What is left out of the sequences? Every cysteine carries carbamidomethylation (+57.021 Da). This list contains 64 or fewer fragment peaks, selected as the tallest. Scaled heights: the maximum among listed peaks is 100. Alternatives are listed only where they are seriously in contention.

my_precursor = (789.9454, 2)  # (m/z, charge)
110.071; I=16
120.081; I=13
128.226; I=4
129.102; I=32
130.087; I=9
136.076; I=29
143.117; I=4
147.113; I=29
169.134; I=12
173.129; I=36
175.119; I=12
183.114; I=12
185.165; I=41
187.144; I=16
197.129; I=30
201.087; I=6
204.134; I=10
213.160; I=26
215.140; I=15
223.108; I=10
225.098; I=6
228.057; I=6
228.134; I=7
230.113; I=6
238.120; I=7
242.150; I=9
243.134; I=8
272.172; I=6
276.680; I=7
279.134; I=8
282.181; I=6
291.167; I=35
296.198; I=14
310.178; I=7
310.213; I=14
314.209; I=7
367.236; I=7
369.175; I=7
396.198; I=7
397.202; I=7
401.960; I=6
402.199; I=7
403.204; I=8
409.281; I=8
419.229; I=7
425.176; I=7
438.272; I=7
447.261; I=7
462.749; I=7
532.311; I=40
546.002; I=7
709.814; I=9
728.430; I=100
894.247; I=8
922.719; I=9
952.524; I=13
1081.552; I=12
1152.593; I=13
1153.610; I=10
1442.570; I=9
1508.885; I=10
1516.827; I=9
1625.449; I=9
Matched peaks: 110.07 [imm(H)]; 129.10 [y1-H2O]; 130.09 [y1-NH3]; 147.11 [y1]; 169.13 [internal PV-CO]; 185.17 [a2]; 187.14 [internal IT-CO]; 197.13 [internal PV]; 201.09 [internal AE]; 204.13 [y2]; 213.16 [b2]; 215.14 [internal IT]; 225.10 [internal SH]; 242.15 [internal LQ]; 291.17 [y3]; 296.20 [b3-H2O]; 310.21 [internal PVL]; 314.21 [b3]; 402.20 [y4-NH3]; 409.28 [b4-H2O]; 419.23 [y4]; 438.27 [internal PVLQ]; 532.31 [y5]; 728.43 [y7]; 952.52 [y9]; 1081.55 [y10]; 1152.59 [y11]
Best match: VITLAESHPVLQSGK [secure, 99%]
Chemical formula: C70H119N19O22
Calculated monoisotopic mass: 1577.8777 Da
Source protein: Protein Abitram (ABITRAM, Q9NX38)
Species: Homo sapiens
Neutral mass: 1577.876 Da

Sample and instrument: The sample was sourced from Homo sapiens. Ions fragmented via HCD.